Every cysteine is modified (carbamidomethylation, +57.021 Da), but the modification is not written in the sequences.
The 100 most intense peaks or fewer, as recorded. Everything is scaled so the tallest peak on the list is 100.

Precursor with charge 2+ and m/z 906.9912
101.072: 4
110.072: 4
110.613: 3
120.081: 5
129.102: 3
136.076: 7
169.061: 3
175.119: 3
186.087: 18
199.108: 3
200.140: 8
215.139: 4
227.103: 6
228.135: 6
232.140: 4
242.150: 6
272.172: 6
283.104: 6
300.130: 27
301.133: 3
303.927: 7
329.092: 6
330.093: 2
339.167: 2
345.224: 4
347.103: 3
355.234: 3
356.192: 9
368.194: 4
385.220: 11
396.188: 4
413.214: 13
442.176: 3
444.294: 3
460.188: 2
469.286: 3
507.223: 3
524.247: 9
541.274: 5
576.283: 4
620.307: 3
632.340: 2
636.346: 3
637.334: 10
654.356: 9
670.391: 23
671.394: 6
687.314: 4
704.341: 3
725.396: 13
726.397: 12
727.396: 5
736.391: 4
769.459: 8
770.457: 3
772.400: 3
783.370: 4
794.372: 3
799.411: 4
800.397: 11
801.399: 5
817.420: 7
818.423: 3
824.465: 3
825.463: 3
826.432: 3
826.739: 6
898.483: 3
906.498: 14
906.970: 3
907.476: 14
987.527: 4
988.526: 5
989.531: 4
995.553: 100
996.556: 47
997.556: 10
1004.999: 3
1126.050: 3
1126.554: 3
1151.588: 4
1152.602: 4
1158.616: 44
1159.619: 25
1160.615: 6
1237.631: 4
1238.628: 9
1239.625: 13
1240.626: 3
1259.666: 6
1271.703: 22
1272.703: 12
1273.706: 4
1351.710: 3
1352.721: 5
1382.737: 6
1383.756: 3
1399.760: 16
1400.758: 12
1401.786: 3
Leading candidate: GQNIQLYPEVPEVLGR picked at isotope +1, 90%
Stretches of unproven order: G1-Q2, P8-E9, P11-E12
Peak annotations:
995.55 y9
996.56 y9 13C
1158.62 y10
300.13 b3
1159.62 y10 13C
670.39 y6
1271.70 y11
186.09 b2
1399.76 y12
413.21 b4
1272.70 y11 13C
1400.76 y12 13C
385.22 a4
800.40 b7-NH3
637.33 b6-NH3
997.56 y9 13C2
654.36 b6
524.25 b5-NH3
356.19 internal QNI
200.14 internal NI-CO
769.46 y7
817.42 b7
136.08 Imm-Y
671.39 y6 13C
283.10 b3-NH3
1160.62 y10 13C2
1382.74 y12-NH3
242.15 internal IQ
228.14 internal NI
227.10 internal PE
541.27 b5
801.40 b7-NH3 13C
232.14 y2
345.22 y3
799.41 b7-H2O
1273.71 y11 13C2
396.19 b4-NH3
101.07 Imm-Q
818.42 b7 13C
199.11 internal PE-CO
444.29 y4
301.13 b3 13C
175.12 y1
169.06 b2-NH3
355.23 internal IQL
770.46 y7 13C

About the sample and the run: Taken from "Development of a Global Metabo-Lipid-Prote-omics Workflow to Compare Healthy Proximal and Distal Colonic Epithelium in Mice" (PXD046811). The sample was taken from Mus musculus. Conditions of this sample: genotype: wild type; health: healthy. Protein digestion was performed with trypsin. Run on Q Exactive HF-X, fragmented with HCD.